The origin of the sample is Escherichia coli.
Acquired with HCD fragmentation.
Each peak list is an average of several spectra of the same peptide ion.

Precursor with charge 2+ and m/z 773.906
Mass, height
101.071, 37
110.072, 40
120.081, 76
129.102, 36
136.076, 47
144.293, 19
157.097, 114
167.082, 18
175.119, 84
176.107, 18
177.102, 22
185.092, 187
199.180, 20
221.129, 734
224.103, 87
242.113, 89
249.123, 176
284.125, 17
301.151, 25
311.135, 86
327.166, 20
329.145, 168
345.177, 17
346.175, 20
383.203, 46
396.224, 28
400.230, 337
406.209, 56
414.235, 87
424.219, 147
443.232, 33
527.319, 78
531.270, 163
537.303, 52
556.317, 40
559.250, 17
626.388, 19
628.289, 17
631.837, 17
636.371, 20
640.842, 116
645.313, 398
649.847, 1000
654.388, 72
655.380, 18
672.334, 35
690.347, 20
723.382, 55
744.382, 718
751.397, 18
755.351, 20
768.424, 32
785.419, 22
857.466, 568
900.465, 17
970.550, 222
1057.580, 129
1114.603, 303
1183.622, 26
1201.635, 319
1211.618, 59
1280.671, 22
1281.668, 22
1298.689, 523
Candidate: TFPSGSLIVNMPQR, probability 99%
Bond coverage: 12 of 13 | Residues whose order the peaks leave open: P12-Q13
Peak annotations: y12²⁺ at 649.847, a2 at 221.129, y6 at 744.382, y7 at 857.466, y12 at 1298.689, y5 at 645.313, y3 at 400.230, y11 at 1201.635, y10 at 1114.603, y8 at 970.550, PS internal at 185.092, b2 at 249.123, PSGS internal at 329.145, y4 at 531.270, y9 at 1057.580, y12-H2O²⁺ at 640.842, PS-CO internal at 157.097, PSG internal at 242.113, PSG-H2O internal at 224.103, y1 at 175.119, immonium F at 120.081, y13²⁺ at 723.382, y3-NH3 at 383.203, immonium Q at 101.071, b7-H2O at 672.334, y11-H2O at 1183.622, y12-NH3 at 1281.668, b8-H2O at 785.419, y12-H2O at 1280.671, b3 at 346.175, b7 at 690.347, PS-H2O internal at 167.082, SGSL internal at 345.177, b6-H2O at 559.250, y5-NH3 at 628.289